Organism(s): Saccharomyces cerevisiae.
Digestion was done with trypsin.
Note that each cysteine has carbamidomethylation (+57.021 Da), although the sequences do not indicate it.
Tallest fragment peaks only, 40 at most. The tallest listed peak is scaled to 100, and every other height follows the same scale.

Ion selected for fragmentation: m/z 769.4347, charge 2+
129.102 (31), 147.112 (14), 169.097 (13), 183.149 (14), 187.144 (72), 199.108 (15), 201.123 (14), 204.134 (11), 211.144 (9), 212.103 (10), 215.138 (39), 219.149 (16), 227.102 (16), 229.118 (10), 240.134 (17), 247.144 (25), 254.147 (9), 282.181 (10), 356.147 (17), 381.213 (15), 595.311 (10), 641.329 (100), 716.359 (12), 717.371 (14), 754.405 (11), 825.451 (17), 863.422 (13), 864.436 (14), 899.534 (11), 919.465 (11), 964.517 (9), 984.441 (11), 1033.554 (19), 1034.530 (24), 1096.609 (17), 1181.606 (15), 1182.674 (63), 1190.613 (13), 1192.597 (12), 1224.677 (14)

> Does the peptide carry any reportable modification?
None.

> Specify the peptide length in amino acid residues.
The peptide has 15 residues.

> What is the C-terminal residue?
It is lysine (K).

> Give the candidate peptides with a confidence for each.
TIVGAGTLAIPYSFK
Estimated confidence: near certain, 99%

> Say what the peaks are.
129.10 -> y1-H2O, 147.11 -> y1, 187.14 -> a2, 215.14 -> b2, 282.18 -> int(AIP), 381.21 -> y3, 641.33 -> y5, 754.41 -> y6, 825.45 -> y7, 1096.61 -> y10, 1224.68 -> y12

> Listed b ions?
b2.

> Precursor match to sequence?
The computed m/z is 769.4349; the error is therefore -0.2 ppm.

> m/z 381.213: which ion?
The signal at m/z 381.213 corresponds to y3, namely the last 3 residues (SFK), charge 1+.

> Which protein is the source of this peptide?
Vacuolar amino acid transporter 7 (AVT7, P40501), residues 17 to 31.